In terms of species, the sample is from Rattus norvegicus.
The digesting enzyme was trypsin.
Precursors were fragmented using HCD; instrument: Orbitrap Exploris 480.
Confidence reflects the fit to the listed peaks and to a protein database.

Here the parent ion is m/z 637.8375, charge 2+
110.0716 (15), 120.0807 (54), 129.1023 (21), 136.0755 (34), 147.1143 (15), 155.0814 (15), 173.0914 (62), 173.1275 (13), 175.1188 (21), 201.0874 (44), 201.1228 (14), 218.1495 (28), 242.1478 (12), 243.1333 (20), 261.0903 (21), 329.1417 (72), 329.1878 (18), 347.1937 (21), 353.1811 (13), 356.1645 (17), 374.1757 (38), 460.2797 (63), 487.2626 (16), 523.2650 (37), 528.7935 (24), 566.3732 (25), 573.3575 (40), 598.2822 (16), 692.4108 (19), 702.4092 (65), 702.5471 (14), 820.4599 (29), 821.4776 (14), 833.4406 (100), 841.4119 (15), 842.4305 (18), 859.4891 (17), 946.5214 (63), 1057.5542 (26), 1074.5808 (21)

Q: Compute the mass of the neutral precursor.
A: Mass (neutral) 1273.660 Da, computed as (m/z − 1.00728) × 2.

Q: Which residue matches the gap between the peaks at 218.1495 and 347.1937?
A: gap=129.0442; residue=glutamate (E); residue mass=129.0426

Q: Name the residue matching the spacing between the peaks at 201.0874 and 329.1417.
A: The gap amounts to 128.0543; the matching residue is glutamine (Q) at residue mass 128.0586.

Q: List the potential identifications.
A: AEQLMEILEAK
Reliability: confident

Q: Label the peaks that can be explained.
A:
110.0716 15 ?
120.0807 54 ?
129.1023 21 y1-H2O
136.0755 34 ?
147.1143 15 y1
155.0814 15 ?
173.0914 62 a2
173.1275 13 ?
175.1188 21 ?
201.0874 44 b2
201.1228 14 y2-NH3
218.1495 28 y2
242.1478 12 int. QL
243.1333 20 int. EI
261.0903 21 int. ME
329.1417 72 b3
329.1878 18 y3-H2O
347.1937 21 y3
353.1811 13 ?
356.1645 17 int. LME-H2O
374.1757 38 int. LME
460.2797 63 y4
487.2626 16 ?
523.2650 37 ?
528.7935 24 y9-H2O++
566.3732 25 ?
573.3575 40 y5
598.2822 16 ?
692.4108 19 ?
702.4092 65 y6
702.5471 14 ?
820.4599 29 ?
821.4776 14 ?
833.4406 100 y7
841.4119 15 ?
842.4305 18 ?
859.4891 17 ?
946.5214 63 y8
1057.5542 26 y9-NH3
1074.5808 21 y9

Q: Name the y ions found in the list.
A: y1, y2, y3, y4, y5, y6, y7, y8 and y9.

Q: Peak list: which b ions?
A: b2 and b3.